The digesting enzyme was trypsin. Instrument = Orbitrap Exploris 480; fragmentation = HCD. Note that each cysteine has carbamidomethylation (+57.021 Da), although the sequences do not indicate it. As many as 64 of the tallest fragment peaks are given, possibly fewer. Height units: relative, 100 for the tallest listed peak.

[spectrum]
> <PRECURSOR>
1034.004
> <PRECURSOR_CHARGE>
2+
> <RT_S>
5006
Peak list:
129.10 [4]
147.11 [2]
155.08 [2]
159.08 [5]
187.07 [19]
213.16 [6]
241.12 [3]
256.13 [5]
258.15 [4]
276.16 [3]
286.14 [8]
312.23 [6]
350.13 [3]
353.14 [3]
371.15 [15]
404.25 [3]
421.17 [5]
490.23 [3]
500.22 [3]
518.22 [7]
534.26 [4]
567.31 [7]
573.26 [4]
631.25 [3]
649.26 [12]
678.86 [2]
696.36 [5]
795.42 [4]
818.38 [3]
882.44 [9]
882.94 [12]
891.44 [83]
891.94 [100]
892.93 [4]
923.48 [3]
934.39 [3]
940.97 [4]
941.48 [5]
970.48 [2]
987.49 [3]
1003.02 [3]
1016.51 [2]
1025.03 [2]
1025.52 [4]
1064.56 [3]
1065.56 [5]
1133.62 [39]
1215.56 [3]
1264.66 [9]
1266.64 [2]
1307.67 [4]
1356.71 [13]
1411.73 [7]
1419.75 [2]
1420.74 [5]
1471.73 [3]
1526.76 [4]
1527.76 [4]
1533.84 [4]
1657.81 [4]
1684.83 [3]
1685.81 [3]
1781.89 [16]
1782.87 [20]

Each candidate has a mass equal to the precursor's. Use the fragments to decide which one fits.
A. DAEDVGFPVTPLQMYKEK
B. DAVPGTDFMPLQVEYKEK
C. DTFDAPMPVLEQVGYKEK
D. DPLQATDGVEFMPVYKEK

It's B: DAVPGTDFMPLQVEYKEK.

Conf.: 0.99
Fragment assignments:
y1-H2O: 129.10
y1: 147.11
int. PG: 155.08
a2: 159.08
b2: 187.07
int. PGT: 256.13
a3: 258.15
y2: 276.16
b3: 286.14
int. PGTD: 371.15
y3: 404.25
int. PGTDF: 518.22
y4: 567.31
int. PGTDFM: 649.26
y5: 696.36
y6: 795.42
y15-H2O^2: 882.44
y15-NH3^2: 882.94
y15^2: 891.44
y15^2 iso1: 891.94
y7: 923.48
b9: 934.39
y16^2: 940.97
y16^2 iso1: 941.48
y9: 1133.62
y10: 1264.66
y11: 1411.73
y12: 1526.76
y12 iso1: 1527.76
y14: 1684.83
y15: 1781.89
Likely also present: YDAAIILNQPSLEKFESK, charge 2, m/z 1033.55; its peaks: b3 350.13, b4 421.17, b5 534.26, y9 1064.56, y12 1419.75